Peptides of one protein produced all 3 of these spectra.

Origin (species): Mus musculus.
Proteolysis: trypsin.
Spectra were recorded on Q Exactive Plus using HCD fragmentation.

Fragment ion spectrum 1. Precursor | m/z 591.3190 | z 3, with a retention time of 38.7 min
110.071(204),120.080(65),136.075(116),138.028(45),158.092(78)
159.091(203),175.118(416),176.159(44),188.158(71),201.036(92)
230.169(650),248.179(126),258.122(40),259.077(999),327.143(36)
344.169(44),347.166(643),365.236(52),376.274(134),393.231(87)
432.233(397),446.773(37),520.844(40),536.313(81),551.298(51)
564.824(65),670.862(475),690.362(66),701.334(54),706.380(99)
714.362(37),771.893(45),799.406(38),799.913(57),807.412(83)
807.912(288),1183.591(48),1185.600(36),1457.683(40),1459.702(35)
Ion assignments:
- y(1) +R, 175.12
- y(3) +AW, 432.23
- y(6) +GPD, 701.33
- y(10)++, 690.36
- b(1) +(tmt)-Y, 393.23
- b(3) +TG, 551.30
- b(4) +Y, 714.36
- b(5)++ +K(tmt), 536.31
- b(6)++ +G, 564.82
- b(8)++ +PD, 670.86
- b(9)++ +A, 706.38
- y(1)-NH3, 158.09
- y(2)-NH3, 344.17
- a(1), 365.24
- imm. Y, 136.08
- imm. W, 159.09
- whole tag, 230.17
Leading candidate: (tmt)-YTGYK(tmt)GPDAWR [99%]

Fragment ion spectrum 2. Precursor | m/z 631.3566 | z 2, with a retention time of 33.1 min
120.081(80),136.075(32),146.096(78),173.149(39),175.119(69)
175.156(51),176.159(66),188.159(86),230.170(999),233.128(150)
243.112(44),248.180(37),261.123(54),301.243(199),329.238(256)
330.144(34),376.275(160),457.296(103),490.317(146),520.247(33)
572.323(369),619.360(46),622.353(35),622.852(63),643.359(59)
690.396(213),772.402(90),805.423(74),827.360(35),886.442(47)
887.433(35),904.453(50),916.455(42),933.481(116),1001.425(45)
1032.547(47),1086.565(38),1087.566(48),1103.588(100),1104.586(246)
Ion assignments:
- y(1) +K(tmt), 376.28
- y(2) +N, 490.32
- y(3) +E, 619.36
- y(4) +A, 690.40
- y(5) +D, 805.42
- y(6) +Q, 933.48
- b(1) +(tmt)-V, 329.24
- b(2) +Q, 457.30
- b(3) +D, 572.32
- b(4) +A, 643.36
- b(5) +E, 772.40
- b(6) +N, 886.44
- y(6)-NH3, 916.46
- a(1), 301.24
- precursor-H2O++, 622.35
- precursor-NH3++, 622.85
- whole tag, 230.17
Leading candidate: (tmt)-VQDAENK(tmt) [99%]

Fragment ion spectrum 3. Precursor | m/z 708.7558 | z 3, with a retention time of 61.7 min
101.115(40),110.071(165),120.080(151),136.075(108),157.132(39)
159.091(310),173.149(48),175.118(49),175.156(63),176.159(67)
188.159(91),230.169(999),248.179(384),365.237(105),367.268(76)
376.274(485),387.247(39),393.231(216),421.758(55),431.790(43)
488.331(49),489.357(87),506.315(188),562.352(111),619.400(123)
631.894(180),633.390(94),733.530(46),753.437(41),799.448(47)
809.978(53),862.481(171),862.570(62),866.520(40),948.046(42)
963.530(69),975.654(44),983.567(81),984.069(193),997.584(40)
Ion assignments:
- y(1) +K(tmt), 376.27
- y(2) +K(tmt), 733.53
- y(2)++, 367.27
- y(3) +E, 862.57
- y(3)++, 431.79
- y(4) +L, 975.65
- y(4)++, 488.33
- y(6)++ +TW, 631.89
- y(8)++ +QD, 753.44
- y(9)++ +L, 809.98
- y(10)++ +L, 866.52
- b(1) +(tmt)-Y, 393.23
- b(2) +L, 506.32
- b(3) +L, 619.40
- b(5) +QD, 862.48
- b(6) +T, 963.53
- a(1), 365.24
- imm. Y, 136.08
- imm. W, 159.09
- whole tag, 230.17
Leading candidate: (tmt)-YLLQDTWLEK(tmt)K(tmt) [99%]

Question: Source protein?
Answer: ERO1-like protein alpha (Ero1a, Q8R180).

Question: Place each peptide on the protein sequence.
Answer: YTGYKGPDAWR (187-197), YLLQDTWLEKK (262-272), VQDAENK (331-337).

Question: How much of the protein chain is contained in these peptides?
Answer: 6% of the sequence (29 out of 464 residues).